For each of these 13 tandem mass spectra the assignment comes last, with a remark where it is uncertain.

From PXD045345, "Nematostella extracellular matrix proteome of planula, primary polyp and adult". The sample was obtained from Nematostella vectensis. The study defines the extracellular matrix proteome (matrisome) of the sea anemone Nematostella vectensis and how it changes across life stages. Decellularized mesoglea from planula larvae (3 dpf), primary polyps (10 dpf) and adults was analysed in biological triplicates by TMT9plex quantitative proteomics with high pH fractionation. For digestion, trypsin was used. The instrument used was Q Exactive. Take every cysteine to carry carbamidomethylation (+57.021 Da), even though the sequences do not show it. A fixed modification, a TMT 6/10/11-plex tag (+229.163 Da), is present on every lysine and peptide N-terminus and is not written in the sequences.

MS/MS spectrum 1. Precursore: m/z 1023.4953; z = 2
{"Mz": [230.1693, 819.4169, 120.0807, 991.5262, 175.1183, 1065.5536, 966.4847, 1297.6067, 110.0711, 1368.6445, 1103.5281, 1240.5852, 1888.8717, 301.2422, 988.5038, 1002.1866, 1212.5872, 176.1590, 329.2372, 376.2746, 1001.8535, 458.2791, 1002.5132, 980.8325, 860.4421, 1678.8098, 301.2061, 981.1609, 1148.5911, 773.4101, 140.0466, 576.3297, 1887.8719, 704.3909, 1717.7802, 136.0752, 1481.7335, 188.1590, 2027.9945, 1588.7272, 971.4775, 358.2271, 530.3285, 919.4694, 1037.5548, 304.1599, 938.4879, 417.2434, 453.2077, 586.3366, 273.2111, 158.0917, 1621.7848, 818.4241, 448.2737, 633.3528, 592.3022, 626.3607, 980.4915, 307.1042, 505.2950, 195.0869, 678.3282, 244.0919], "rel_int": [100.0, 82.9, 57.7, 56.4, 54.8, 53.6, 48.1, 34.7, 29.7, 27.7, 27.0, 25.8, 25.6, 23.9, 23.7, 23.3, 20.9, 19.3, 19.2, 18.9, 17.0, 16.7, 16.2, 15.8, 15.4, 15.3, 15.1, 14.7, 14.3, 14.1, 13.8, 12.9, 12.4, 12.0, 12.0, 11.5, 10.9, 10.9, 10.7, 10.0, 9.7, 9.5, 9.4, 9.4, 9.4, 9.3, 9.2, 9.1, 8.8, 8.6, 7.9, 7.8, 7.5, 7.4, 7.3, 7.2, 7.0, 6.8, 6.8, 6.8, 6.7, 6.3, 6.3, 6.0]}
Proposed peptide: no confident match

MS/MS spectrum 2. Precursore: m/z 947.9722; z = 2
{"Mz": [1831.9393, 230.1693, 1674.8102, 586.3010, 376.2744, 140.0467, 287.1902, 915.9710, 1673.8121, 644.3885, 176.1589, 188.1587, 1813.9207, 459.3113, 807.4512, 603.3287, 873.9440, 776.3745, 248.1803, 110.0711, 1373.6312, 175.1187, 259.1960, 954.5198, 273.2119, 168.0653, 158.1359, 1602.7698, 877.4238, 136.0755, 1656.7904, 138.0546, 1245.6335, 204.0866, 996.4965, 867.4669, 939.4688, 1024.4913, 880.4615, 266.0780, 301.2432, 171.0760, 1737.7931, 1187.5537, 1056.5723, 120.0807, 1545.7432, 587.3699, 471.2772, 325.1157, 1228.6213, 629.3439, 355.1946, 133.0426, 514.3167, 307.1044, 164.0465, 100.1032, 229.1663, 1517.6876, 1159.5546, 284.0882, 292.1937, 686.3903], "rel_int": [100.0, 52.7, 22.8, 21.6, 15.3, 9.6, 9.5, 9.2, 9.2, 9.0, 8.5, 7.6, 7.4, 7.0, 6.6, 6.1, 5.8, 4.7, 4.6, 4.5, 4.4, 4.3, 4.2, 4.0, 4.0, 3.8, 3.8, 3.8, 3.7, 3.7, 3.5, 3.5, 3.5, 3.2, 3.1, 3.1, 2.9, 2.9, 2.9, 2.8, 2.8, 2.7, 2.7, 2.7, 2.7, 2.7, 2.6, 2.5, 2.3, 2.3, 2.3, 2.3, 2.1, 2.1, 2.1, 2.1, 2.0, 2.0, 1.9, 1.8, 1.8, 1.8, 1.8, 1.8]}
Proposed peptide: GPSDW[Trp->Kynurenin]TFYGQM[Oxidation]K, probability 0.90
Molecular formula: C80[13C]8H129N17[15N]2O25S
From protein: Tetraspanin (NEMVEDRAFT_v1g233752, A7SZI2)
Organism: Nematostella vectensis
Order taken from the database: P2-S3, G9-M11
Peaks accounted for: 120.0807 = immonium F; 136.0755 = immonium Y; 230.1693 = intact tag; 259.1960 = a1; 287.1902 = b1; 376.2744 = y1; 459.3113 = y2-CH4SO; 471.2772 = b3; 586.3010 = b4; 587.3699 = y3-CH4SO; 644.3885 = y4-CH4SO; 776.3745 = b5; 807.4512 = y5-CH4SO; 877.4238 = b6; 915.9710 = p-CH4SO²⁺; 954.5198 = y6-CH4SO; 996.4965 = a7; 1024.4913 = b7; 1159.5546 = a8; 1187.5537 = b8

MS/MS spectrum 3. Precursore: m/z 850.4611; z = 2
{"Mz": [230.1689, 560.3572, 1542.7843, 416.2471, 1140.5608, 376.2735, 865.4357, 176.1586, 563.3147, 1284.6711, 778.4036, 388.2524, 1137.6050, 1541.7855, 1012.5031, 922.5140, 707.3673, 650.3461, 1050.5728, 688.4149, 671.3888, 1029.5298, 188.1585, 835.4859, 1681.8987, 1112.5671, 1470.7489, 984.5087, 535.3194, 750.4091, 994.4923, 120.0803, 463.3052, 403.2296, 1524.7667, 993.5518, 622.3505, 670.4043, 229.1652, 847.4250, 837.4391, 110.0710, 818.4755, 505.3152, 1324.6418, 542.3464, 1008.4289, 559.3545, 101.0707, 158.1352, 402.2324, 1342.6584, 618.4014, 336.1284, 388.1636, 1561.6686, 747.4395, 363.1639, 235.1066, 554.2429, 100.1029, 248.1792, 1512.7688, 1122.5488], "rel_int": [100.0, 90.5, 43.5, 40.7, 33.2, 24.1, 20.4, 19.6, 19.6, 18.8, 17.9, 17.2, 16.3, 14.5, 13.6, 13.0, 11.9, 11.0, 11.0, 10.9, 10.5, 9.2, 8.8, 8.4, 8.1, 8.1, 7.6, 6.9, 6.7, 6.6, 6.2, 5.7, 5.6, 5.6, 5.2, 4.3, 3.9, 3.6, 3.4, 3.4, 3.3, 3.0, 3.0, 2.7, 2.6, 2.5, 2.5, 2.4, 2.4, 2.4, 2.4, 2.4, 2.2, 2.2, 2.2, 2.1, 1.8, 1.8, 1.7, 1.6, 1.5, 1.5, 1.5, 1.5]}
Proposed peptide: WFSGASFQPSK, probability 0.99
Molecular formula: C75[13C]8H120N16[15N]2O20
From protein: Enoyl reductase (ER) domain-containing protein (NEMVEDRAFT_v1g86996, A7RMP3)
Organism: Nematostella vectensis
Order taken from the database: none
Peaks accounted for: 101.0707 = immonium Q; 120.0803 = immonium F; 230.1689 = intact tag; 235.1066 = internal FS; 363.1639 = internal SFQ; 376.2735 = y1; 388.2524 = a1; 416.2471 = b1; 463.3052 = y2; 535.3194 = a2; 542.3464 = y3-H2O; 560.3572 = y3; 563.3147 = b2; 622.3505 = a3; 650.3461 = b3; 670.4043 = y4-H2O; 671.3888 = y4-NH3; 688.4149 = y4; 707.3673 = b4; 750.4091 = a5; 778.4036 = b5; 835.4859 = y5; 837.4391 = a6; 847.4250 = b6-H2O; 865.4357 = b6; 922.5140 = y6; 984.5087 = a7; 993.5518 = y7; 994.4923 = b7-H2O; 1012.5031 = b7; 1050.5728 = y8; 1112.5671 = a8; 1122.5488 = b8-H2O; 1137.6050 = y9; 1140.5608 = b8; 1284.6711 = y10; 1324.6418 = b10

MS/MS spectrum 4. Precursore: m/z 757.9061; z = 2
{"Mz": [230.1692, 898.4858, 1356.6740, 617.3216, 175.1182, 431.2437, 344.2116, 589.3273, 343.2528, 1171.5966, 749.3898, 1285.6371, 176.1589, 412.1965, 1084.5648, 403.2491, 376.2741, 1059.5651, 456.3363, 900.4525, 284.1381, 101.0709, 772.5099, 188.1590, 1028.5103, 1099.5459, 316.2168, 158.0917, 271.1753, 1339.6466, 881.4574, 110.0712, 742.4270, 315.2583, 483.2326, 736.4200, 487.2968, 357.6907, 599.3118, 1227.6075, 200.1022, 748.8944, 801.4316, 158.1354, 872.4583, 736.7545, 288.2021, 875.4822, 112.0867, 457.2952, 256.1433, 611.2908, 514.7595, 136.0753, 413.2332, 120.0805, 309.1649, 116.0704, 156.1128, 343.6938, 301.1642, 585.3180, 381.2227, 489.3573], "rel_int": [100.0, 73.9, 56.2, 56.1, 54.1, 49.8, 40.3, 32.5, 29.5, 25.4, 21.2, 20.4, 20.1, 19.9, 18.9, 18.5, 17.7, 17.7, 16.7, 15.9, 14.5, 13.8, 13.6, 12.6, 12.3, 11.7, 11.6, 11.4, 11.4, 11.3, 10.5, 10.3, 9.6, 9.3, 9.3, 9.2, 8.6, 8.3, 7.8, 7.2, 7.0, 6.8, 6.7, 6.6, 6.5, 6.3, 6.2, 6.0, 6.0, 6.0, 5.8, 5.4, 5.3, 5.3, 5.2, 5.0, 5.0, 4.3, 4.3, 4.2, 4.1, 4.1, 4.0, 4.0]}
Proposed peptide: no reliable match

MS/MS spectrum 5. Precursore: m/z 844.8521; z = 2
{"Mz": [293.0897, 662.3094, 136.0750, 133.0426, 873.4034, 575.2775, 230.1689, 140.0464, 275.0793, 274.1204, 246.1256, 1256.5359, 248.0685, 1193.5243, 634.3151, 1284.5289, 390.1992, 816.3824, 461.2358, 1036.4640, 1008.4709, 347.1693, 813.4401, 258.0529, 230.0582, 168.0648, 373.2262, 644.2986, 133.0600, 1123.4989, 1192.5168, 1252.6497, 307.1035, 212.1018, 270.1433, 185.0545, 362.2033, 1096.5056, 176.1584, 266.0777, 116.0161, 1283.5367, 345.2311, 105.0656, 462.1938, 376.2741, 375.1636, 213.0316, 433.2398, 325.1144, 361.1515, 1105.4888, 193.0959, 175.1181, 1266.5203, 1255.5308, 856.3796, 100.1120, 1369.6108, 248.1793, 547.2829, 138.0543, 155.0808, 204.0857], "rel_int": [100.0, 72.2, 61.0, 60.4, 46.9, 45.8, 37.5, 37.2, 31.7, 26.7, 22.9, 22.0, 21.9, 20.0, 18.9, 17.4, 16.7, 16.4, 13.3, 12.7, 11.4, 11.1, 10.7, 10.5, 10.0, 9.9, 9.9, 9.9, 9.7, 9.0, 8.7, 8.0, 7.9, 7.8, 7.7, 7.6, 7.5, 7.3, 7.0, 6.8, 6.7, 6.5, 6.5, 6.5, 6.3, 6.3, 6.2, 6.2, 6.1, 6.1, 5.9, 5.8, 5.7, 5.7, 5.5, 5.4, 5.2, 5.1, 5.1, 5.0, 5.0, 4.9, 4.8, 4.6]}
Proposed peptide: CANSPGGYSCICN, probability 0.99
Molecular formula: C64[13C]4H106N19[15N]O24S3
Order taken from the database: P5-G6
Peaks accounted for: 133.0426 = immonium C(cam); 133.0600 = y1; 136.0750 = immonium Y; 155.0808 = internal PG; 212.1018 = internal PGG; 230.0582 = internal SC-H2O; 230.1689 = intact tag; 246.1256 = internal CI-CO; 248.0685 = internal SC; 274.1204 = internal CI; 275.0793 = y2-H2O; 293.0897 = y2; 361.1515 = internal SCI; 362.2033 = a1; 375.1636 = internal PGGY; 390.1992 = b1; 433.2398 = a2; 461.2358 = b2; 462.1938 = internal PGGYS; 547.2829 = a3; 575.2775 = b3; 634.3151 = a4; 644.2986 = b4-H2O; 662.3094 = b4; 816.3824 = b6; 856.3796 = b7-NH3; 873.4034 = b7; 1008.4709 = a8; 1036.4640 = b8; 1105.4888 = b9-H2O; 1123.4989 = b9; 1255.5308 = a10; 1283.5367 = b10

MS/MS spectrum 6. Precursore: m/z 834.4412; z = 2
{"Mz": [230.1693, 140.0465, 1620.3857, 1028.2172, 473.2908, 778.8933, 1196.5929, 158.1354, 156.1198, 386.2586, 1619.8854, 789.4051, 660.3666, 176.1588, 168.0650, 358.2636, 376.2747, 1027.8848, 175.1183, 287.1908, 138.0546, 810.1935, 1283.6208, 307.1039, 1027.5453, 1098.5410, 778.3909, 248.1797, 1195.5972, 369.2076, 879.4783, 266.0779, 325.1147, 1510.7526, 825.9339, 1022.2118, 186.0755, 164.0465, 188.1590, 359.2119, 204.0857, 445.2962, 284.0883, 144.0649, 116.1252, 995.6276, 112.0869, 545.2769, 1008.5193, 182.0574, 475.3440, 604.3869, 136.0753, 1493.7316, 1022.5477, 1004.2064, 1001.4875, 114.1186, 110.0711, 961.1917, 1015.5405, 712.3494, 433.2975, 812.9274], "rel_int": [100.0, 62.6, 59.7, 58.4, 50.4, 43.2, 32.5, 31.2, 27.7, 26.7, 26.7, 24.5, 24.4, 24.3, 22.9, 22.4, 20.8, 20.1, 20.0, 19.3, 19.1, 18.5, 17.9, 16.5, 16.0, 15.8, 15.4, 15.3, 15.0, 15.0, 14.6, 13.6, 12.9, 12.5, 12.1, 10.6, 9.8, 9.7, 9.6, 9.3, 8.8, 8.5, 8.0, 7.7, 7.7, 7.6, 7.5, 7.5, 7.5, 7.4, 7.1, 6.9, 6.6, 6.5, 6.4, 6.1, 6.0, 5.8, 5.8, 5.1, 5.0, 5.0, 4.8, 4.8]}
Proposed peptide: GVSPPPDEPSTISR, probability 0.99
Molecular formula: C69[13C]4H119N18[15N]O25
From protein: Ig-like domain-containing protein (NEMVEDRAFT_v1g199615, A7RN90)
Organism: Nematostella vectensis
Order taken from the database: P6-D7, P9-S13
Peaks accounted for: 112.0869 = immonium R-NH3; 175.1183 = y1; 230.1693 = intact tag; 287.1908 = b1; 358.2636 = a2; 386.2586 = b2; 445.2962 = a3; 473.2908 = b3; 660.3666 = y6; 789.4051 = y7; 825.9339 = p-NH3²⁺; 879.4783 = b7; 1001.4875 = y9; 1008.5193 = b8; 1098.5410 = y10; 1195.5972 = y11

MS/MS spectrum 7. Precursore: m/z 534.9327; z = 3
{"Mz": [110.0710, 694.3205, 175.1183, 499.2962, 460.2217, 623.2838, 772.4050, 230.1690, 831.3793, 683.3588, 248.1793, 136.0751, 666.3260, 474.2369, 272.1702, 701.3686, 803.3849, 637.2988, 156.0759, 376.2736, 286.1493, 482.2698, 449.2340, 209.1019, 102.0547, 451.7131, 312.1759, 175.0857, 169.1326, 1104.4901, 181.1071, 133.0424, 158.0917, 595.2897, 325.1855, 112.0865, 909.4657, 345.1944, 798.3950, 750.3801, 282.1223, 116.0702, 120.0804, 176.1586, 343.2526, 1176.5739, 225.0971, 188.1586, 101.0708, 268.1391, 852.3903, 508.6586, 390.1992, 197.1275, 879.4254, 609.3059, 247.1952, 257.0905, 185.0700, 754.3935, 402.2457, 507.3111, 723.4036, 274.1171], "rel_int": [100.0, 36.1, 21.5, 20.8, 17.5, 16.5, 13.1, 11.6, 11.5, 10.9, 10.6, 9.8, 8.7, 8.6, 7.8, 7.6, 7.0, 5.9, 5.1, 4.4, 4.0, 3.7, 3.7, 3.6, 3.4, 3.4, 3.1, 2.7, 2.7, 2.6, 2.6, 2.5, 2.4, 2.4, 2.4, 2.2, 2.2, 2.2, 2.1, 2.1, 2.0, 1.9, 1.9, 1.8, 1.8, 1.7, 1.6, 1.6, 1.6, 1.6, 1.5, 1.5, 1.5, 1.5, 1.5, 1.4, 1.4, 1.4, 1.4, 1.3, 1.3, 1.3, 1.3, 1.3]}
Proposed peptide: EDYIECLHHR selected as M+2, probability 0.75
Peaks accounted for: 102.0547 = immonium E; 110.0710 = immonium H; 112.0865 = immonium R-NH3; 133.0424 = immonium C(cam); 136.0751 = immonium Y; 158.0917 = y1-NH3; 175.1183 = y1; 230.1690 = intact tag; 312.1759 = y2; 449.2340 = y3; 474.2369 = b2; 609.3059 = a3; 637.2988 = b3; 750.3801 = b4; 879.4254 = b5

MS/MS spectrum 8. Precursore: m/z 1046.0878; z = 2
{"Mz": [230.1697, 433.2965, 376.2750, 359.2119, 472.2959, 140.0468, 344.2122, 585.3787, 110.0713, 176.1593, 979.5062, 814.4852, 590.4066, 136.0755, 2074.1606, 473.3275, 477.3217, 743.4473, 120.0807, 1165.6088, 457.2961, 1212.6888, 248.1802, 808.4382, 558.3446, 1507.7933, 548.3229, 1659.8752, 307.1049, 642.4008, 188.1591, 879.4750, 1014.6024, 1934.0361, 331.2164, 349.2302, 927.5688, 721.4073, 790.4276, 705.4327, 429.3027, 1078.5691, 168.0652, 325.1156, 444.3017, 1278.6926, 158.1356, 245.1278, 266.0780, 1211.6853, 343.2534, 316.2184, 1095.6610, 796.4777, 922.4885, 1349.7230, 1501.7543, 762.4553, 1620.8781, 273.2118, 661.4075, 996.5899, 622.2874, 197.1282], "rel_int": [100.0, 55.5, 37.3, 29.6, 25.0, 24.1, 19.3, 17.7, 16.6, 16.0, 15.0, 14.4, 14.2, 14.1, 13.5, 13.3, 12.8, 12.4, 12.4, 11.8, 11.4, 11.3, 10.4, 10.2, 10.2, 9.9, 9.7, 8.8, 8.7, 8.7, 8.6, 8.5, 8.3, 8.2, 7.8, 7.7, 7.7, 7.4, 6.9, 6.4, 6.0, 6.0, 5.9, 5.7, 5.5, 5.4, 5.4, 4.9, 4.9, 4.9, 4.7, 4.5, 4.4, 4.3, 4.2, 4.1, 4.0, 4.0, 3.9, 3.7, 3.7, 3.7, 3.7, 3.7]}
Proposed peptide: NLTYSAPFYVDITK selected as M+1, probability 0.99
Molecular formula: C93[13C]8H154N18[15N]2O27
From protein: DNA-directed RNA polymerase subunit beta (NEMVEDRAFT_v1g189883, A7SHD8)
Organism: Nematostella vectensis
Order taken from the database: P7-V10
Peaks accounted for: 120.0807 = immonium F; 136.0755 = immonium Y; 230.1697 = intact tag; 316.2184 = a1; 344.2122 = b1; 376.2750 = y1; 429.3027 = a2; 457.2961 = b2; 477.3217 = y2; 558.3446 = b3; 590.4066 = y3; 622.2874 = internal PFYVD; 705.4327 = y4; 721.4073 = b4; 790.4276 = b5-H2O; 808.4382 = b5; 879.4750 = b6; 1211.6853 = y8; 1212.6888 = y8 13C

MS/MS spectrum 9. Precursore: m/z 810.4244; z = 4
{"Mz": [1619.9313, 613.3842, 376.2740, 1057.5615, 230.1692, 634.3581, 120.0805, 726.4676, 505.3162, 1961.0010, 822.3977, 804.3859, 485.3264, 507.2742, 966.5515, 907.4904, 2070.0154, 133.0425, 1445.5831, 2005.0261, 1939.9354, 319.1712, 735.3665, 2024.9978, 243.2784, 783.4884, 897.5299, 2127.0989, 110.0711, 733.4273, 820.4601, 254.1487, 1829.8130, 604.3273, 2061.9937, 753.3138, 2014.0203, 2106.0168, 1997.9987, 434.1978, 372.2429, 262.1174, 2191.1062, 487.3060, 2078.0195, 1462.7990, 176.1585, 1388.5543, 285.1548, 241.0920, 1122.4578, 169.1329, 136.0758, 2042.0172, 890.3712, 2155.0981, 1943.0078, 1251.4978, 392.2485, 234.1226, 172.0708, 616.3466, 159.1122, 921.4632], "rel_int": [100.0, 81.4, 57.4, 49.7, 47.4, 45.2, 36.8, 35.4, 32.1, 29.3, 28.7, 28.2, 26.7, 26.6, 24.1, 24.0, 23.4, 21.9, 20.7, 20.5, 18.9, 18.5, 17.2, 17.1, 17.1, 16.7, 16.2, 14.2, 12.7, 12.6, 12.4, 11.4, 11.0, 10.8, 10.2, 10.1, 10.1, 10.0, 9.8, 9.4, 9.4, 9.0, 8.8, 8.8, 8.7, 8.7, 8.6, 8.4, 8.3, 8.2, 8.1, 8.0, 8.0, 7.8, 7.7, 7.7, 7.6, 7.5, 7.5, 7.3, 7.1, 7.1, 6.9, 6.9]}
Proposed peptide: AALQIGNCLPVGIM[Oxidation]PEGTIISSVEEK and a calcium ion in place of two protons (+37.947 Da), position not fixed by the fragments, probability 0.45; else AALQIGNCLPVGIMP[Oxidation]EGTIISSVEEK, carrying a calcium ion in place of two protons (+37.947 Da) at an undetermined site, probability 0.25; else AALQIGNCLP[Oxidation]VGIMPEGTIISSVEEK, carrying a calcium ion in place of two protons (+37.947 Da) at an undetermined site, probability 0.20
Too few site-determining ions to place the modification firmly.
From protein: Large ribosomal subunit protein uL2 (NEMVEDRAFT_v1g234970, A7S5T9)
Organism: Nematostella vectensis
Peaks accounted for for the leading candidate: 133.0425 = immonium C(cam); 230.1692 = intact tag; 254.1487 = internal PVG; 285.1548 = internal IGN; 372.2429 = b2; 376.2740 = y1; 485.3264 = b3; 487.3060 = y2-H2O; 505.3162 = y2; 613.3842 = b4; 616.3466 = y3-H2O; 634.3581 = y3; 726.4676 = b5; 733.4273 = y4; 735.3665 = y25⁴⁺; 783.4884 = b6; 820.4601 = y5; 897.5299 = b7; 907.4904 = y6; 1057.5615 = b8; 2005.0261 = y17-CH4SO; 2042.0172 = b18-CH4SO; 2078.0195 = a18; 2106.0168 = b18; 2155.0981 = b19-CH4SO

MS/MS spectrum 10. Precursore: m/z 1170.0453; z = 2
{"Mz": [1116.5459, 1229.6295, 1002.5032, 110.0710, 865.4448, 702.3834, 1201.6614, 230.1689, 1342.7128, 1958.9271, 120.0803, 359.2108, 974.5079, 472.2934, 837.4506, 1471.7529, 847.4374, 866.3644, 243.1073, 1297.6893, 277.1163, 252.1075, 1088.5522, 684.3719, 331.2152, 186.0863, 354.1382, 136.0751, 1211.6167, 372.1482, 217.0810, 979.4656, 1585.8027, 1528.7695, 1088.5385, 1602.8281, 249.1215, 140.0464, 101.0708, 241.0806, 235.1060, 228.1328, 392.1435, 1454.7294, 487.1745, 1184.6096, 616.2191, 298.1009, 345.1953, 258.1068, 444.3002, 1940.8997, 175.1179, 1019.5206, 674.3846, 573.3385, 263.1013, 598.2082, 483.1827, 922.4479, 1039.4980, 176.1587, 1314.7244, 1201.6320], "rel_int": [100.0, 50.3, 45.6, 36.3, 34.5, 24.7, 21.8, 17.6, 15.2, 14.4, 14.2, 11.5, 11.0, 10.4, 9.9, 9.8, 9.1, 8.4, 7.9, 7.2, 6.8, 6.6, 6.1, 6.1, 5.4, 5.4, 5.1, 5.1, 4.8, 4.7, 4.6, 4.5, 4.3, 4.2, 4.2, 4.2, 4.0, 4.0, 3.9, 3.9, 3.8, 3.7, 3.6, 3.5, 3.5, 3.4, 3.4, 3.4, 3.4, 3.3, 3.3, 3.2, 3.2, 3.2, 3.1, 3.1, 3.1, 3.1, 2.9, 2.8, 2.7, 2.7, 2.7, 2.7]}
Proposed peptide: EIETYHNLLEGGQEDFES, probability 0.98
Molecular formula: C99[13C]4H152N23[15N]O38
From protein: Keratin, type I cytoskeletal 9 (KRT9, P35527)
Organism: Homo sapiens
Order taken from the database: E3-T4, Q13-D15, F16-S18
Peaks accounted for: 101.0708 = immonium Q; 110.0710 = immonium H; 120.0803 = immonium F; 136.0751 = immonium Y; 186.0863 = internal GQ; 217.0810 = y2-H2O; 228.1328 = internal NL; 230.1689 = intact tag; 235.1060 = internal DF-CO; 243.1073 = internal GGQ; 249.1215 = internal FE-CO; 252.1075 = internal HN; 258.1068 = internal QE; 263.1013 = internal DF; 277.1163 = internal FE; 331.2152 = a1; 359.2108 = b1; 372.1482 = internal EGGQ; 392.1435 = internal EDF; 444.3002 = a2; 472.2934 = b2; 573.3385 = a3; 674.3846 = a4; 684.3719 = b4-H2O; 702.3834 = b4; 837.4506 = a5; 847.4374 = b5-H2O; 865.4448 = b5; 974.5079 = a6; 979.4656 = b15²⁺; 1002.5032 = b6; 1088.5522 = a7; 1116.5459 = b7; 1201.6320 = a8; 1211.6167 = b8-H2O; 1229.6295 = b8; 1314.7244 = a9; 1342.7128 = b9; 1454.7294 = b10-NH3; 1471.7529 = b10; 1528.7695 = b11; 1585.8027 = b12; 1940.8997 = b15-NH3

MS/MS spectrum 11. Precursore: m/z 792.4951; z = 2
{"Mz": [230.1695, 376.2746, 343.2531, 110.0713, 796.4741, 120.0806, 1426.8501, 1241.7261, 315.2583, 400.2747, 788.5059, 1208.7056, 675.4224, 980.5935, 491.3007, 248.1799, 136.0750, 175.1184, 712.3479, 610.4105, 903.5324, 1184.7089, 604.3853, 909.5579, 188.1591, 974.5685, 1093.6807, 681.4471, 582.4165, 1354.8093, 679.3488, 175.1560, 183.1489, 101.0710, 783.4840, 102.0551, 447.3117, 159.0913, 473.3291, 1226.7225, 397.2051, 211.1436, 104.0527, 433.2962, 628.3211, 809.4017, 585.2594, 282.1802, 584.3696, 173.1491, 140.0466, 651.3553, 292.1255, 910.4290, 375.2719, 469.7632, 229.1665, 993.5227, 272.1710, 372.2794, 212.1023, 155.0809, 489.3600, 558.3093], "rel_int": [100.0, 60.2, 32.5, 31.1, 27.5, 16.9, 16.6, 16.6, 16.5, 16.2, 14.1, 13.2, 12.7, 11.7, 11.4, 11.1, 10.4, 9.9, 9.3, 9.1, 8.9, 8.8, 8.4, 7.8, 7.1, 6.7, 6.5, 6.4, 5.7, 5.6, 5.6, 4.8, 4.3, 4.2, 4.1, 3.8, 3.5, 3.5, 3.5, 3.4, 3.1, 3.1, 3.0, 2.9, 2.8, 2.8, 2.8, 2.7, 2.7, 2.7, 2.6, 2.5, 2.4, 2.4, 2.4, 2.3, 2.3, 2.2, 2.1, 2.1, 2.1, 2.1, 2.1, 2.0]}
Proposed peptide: LGPLADIAIDK, probability 0.99
Molecular formula: C67[13C]8H128N14[15N]2O20
From protein: Tight junction protein ZO-1 (NEMVEDRAFT_v1g242549, A7S398)
Organism: Nematostella vectensis
Order taken from the database: P3-L4
Peaks accounted for: 155.0809 = internal GP; 183.1489 = internal PL-CO; 211.1436 = internal PL; 230.1695 = intact tag; 282.1802 = internal PLA; 315.2583 = a1; 343.2531 = b1; 372.2794 = a2; 376.2746 = y1; 397.2051 = internal PLAD; 400.2747 = b2; 491.3007 = y2; 582.4165 = a4; 604.3853 = y3; 610.4105 = b4; 675.4224 = y4; 681.4471 = b5; 783.4840 = p-H2O²⁺; 788.5059 = y5; 796.4741 = b6; 903.5324 = y6; 909.5579 = b7; 974.5685 = y7; 980.5935 = b8; 1093.6807 = b9; 1184.7089 = y9; 1208.7056 = b10; 1241.7261 = y10

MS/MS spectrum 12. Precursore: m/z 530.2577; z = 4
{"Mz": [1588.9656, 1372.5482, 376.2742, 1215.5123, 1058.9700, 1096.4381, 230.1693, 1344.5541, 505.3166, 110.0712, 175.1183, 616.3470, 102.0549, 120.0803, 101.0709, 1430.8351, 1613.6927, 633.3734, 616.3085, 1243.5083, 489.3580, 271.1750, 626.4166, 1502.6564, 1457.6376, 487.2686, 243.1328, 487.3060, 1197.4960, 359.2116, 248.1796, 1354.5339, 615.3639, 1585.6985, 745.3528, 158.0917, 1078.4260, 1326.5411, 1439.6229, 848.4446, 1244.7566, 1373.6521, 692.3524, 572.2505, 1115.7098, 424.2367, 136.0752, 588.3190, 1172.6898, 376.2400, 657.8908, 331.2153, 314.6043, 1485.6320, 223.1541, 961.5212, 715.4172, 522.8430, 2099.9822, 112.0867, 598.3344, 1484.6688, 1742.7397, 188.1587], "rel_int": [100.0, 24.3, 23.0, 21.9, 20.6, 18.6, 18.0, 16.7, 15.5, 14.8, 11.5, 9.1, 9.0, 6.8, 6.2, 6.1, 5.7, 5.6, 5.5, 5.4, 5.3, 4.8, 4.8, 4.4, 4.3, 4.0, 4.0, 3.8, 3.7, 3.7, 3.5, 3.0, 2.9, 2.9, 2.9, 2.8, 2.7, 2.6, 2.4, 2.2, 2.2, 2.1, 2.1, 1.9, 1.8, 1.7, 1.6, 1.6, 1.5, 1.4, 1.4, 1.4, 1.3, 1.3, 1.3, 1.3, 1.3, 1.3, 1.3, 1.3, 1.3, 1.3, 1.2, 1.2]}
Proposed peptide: no confident match

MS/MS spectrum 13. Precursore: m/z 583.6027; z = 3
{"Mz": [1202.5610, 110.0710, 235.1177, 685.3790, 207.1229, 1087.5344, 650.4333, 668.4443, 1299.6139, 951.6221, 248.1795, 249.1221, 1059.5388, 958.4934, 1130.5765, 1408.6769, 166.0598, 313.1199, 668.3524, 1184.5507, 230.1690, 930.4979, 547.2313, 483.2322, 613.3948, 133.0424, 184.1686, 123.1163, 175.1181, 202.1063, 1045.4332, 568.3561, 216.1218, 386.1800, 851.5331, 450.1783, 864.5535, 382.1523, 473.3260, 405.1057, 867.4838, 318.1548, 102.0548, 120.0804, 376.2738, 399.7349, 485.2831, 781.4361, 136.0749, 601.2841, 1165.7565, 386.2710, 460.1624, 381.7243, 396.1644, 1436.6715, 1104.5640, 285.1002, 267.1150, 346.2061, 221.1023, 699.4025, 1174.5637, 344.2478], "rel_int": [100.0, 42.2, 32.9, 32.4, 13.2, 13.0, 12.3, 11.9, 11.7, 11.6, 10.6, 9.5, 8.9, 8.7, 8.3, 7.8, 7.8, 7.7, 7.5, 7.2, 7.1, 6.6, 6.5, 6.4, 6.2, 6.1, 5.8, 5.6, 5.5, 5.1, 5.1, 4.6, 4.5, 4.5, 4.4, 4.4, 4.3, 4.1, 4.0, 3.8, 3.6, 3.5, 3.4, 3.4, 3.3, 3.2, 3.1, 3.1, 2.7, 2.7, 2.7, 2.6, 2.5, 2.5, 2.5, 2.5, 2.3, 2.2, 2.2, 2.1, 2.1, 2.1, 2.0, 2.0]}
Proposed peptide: RPSDICEDPHM[Oxidation]F, probability 0.99
Molecular formula: C71[13C]4H114N19[15N]O24S2
From protein: Uncharacterized protein (NEMVEDRAFT_v1g243450, A7S7W7)
Organism: Nematostella vectensis
Order taken from the database: P2-D4, M11-F12
Peaks accounted for: 102.0548 = immonium E; 110.0710 = immonium H; 120.0804 = immonium F; 133.0424 = immonium C(cam); 207.1229 = internal PH-CO; 230.1690 = intact tag; 235.1177 = internal PH; 249.1221 = y2-CH4SO; 285.1002 = internal HM[Oxidation]; 313.1199 = y2; 382.1523 = internal PHM[Oxidation]; 386.1800 = y3-CH4SO; 386.2710 = b1; 399.7349 = b5²⁺; 405.1057 = internal CED; 450.1783 = y3; 483.2322 = y4-CH4SO; 547.2313 = y4; 668.3524 = b4-NH3; 685.3790 = b4; 781.4361 = b5-NH3; 930.4979 = a6; 958.4934 = b6; 1059.5388 = a7; 1087.5344 = b7; 1174.5637 = a8; 1184.5507 = b8-H2O; 1202.5610 = b8; 1299.6139 = b9; 1408.6769 = a10; 1436.6715 = b10